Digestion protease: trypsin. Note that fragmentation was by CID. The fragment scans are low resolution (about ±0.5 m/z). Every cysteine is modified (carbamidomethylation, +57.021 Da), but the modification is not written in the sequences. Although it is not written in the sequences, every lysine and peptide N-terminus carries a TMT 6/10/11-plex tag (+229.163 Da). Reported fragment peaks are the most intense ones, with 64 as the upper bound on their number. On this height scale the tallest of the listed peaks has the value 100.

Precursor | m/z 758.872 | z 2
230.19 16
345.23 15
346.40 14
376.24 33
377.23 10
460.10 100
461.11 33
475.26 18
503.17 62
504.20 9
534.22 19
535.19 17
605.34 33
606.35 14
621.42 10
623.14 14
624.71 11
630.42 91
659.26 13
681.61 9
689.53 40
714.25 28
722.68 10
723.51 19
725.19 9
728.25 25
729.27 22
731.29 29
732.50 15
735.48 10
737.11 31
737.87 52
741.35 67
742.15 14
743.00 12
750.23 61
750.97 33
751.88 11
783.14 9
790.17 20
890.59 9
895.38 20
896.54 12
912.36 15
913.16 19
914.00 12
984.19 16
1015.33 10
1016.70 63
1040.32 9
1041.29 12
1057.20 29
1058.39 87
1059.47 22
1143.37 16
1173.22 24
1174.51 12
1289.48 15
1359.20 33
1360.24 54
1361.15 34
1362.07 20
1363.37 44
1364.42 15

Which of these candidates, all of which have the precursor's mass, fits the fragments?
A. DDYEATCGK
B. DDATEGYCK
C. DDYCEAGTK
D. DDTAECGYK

C, i.e. DDYCEAGTK.

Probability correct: 0.99
Ion assignments: b1 = 345.23; y1 = 376.24; y1 isotope = 377.23; b2 = 460.10; b2 isotope = 461.11; y3 = 534.22; y4 = 605.34; y4 isotope = 606.35; b3 = 623.14; p-H2O^2 = 750.23; b4 = 783.14; b5 = 912.36; b7 = 1040.32